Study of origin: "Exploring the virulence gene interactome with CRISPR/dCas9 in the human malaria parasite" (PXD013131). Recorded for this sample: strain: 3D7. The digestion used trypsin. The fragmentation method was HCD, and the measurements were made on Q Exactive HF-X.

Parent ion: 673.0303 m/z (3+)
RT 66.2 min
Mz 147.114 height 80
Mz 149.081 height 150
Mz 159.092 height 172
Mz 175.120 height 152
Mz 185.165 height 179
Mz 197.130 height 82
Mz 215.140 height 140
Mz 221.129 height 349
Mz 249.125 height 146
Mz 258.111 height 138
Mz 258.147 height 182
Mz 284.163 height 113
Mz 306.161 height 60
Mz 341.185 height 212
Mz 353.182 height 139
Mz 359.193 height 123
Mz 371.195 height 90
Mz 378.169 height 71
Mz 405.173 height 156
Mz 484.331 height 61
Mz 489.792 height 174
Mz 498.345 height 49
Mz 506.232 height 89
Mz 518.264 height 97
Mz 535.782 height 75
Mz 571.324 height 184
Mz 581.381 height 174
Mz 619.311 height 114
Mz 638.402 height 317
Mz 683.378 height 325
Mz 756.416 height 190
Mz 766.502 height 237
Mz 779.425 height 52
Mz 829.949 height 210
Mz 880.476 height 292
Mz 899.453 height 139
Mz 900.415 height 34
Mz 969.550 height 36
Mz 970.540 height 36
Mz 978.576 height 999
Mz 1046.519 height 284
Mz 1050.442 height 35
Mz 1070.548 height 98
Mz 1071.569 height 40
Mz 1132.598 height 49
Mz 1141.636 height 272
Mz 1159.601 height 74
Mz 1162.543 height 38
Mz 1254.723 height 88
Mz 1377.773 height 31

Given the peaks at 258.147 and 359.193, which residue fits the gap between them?
Here the gap is 101.046, a match for threonine (T) with its residue mass of 101.048.

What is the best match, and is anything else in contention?
SGITFEQLYPDKGPPIVR 0.99

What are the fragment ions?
{"175.120": "y1", "197.130": "int. IT-H2O", "215.140": "int. IT", "221.129": "int. TF-CO", "249.125": "int. TF", "258.111": "int. EQ", "258.147": "b3", "341.185": "b4-H2O", "353.182": "int. EQL-H2O", "359.193": "b4", "371.195": "int. EQL", "378.169": "int. TFE", "484.331": "y4", "489.792": "y9++", "518.264": "int. FEQL", "571.324": "y10++", "581.381": "y5", "638.402": "y6", "683.378": "y12-NH3++", "756.416": "y13++", "766.502": "y7", "829.949": "y14++", "880.476": "y15++", "978.576": "y9", "1141.636": "y10", "1254.723": "y11"}